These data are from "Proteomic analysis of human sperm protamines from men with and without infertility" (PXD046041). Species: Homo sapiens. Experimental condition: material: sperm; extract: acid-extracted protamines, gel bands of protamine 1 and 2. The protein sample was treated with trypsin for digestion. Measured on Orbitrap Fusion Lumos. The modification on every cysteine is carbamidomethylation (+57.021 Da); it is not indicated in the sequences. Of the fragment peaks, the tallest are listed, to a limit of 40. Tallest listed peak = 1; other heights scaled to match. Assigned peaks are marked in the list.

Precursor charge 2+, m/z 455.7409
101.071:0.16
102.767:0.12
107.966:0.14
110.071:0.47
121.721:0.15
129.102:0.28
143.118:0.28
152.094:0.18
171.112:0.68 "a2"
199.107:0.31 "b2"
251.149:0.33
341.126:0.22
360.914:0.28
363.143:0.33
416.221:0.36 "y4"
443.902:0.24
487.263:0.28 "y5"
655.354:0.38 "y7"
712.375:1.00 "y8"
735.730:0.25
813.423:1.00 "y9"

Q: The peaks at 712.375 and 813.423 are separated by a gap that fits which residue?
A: The two peaks differ by 101.048; this matches threonine (T), residue mass 101.048.

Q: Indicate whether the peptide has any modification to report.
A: No, there is none to report.

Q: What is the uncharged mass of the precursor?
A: It comes to 909.467 Da, via (m/z − 1.00728) × 2.

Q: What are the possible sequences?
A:
  PTGPAAGPSR, 99%

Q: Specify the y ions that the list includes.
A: y4, y5, y7, y8 and y9.

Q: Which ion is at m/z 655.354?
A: What appears at m/z 655.354 is y7, namely the last 7 residues (PAAGPSR), charge 1+.

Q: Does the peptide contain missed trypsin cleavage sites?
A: Missed sites: 0.

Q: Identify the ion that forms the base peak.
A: Assignment for m/z 712.375: y8, i.e. the last 8 residues (GPAAGPSR), charge 1+.